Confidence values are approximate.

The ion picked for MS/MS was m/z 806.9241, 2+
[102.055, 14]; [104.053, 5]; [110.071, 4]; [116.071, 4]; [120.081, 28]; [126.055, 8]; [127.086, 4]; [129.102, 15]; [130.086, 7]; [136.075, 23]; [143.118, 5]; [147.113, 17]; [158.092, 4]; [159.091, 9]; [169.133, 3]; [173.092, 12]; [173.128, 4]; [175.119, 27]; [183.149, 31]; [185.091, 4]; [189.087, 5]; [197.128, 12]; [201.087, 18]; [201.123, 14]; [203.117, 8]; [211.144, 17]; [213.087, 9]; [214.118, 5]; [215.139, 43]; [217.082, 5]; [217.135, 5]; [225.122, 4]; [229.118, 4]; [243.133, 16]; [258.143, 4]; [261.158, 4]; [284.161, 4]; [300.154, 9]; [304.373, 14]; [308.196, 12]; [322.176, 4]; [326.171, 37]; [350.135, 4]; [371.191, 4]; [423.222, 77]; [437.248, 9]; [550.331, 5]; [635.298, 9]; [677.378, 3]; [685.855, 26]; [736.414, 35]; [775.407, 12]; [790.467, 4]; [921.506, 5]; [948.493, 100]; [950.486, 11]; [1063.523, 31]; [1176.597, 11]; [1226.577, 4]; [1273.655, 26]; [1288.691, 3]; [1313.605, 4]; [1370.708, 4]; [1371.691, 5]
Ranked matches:
* ELPPLDPDWLYVR (99%)
Mods: none | Theoretical neutral mass: 1611.8297 Da | Intensity explained: 68% | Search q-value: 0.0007 | Neutral mass: 1611.834 Da | Order not fixed by the main ion series: E1-L2, P7-D8, Y11-V12
Assigned peaks:
a1	102.055
immonium Y	136.075
y1-NH3	158.092
immonium W	159.091
y1	175.119
int. LP-CO	183.149
int. DP-CO	185.091
int. LD-CO	201.123
int. LP	211.144
int. DP	213.087
a2	215.139
b2-H2O	225.122
int. LD	229.118
b2	243.133
int. LPP	308.196
b3-H2O	322.176
int. PLD	326.171
int. PPLD	423.222
b4	437.248
b5	550.331
y11^2	685.855
y5	736.414
y7	948.493
b9	1063.523
b10	1176.597
y10	1273.655
y11	1370.708

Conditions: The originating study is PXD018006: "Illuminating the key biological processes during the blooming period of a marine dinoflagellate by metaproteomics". Taxonomy: Prorocentrum donghaiense. Recorded for this sample: material: cells (field phytoplankton); setting: coastal sea, dinoflagellate bloom area; extract: tryptic peptides, high-pH reversed-phase fraction. Digested with trypsin. Instrument: Q Exactive HF (fragmentation by HCD).